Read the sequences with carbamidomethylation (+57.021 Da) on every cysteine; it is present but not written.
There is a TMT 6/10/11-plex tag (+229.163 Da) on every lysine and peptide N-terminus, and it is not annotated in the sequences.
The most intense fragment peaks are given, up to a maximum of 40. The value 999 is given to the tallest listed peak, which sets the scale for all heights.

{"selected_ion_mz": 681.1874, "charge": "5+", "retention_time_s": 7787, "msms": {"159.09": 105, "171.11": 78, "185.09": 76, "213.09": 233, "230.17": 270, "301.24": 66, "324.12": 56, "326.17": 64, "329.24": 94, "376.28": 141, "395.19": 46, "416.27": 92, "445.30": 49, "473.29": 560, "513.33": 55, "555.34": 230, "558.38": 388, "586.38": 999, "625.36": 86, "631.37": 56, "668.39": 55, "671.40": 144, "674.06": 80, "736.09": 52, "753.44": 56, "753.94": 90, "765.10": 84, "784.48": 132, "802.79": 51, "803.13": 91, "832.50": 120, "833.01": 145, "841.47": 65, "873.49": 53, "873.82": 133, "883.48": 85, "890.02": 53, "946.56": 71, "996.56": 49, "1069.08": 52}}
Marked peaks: 376.28 is y(1), 513.33 is y(2), 671.40 is y(4), 883.48 is y(6), 625.36 is y(9)^2, 832.50 is y(11)^2, 555.34 is y(11)^3, 890.02 is y(12)^2, 946.56 is y(13)^2, 631.37 is y(13)^3, 674.06 is y(14)^3, 736.09 is y(15)^3, 765.10 is y(16)^3, 802.79 is y(17)^3, 873.49 is y(19)^3, 329.24 is b(1), 416.27 is b(2), 473.29 is b(3), 586.38 is b(4), 784.48 is b(6), 996.56 is b(8), 301.24 is a(1), 445.30 is a(3), 558.38 is a(4), 171.11 is GL internal, 185.09 is PD-28 internal, 213.09 is PD internal, 326.17 is PDL internal, 159.09 is W immonium, 230.17 is cleaved tag, 803.13 is y(17)^3 13C, 833.01 is y(11)^2 13C, 873.82 is y(19)^3 13C
Proposed peptides:
1) VSGLPTPDLSWQLDGKPIRPDSAHK, secure
Modified residues: only the fixed ones
Calculated monoisotopic mass: 3400.9076 Da
Share of listed intensity explained: 92%
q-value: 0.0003

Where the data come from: Organism: Sus scrofa domesticus. The study compares lung proteomes of control pigs and pigs that breathed hydrogen sulfide, using this as a test case for MS2, SPS-MS3 and real-time-search MS3 acquisition of TMT-labelled peptides. All conditions are pooled in one TMT 11-plex, so each run holds a mix of control and H2S samples and differs only in acquisition method. Sample details: material: lung tissue; tmt mix: control and hydrogen sulfide inhalation lung samples; fraction: fraction 4. Enzyme: trypsin. MS instrument: Orbitrap Fusion Lumos | fragmentation: HCD.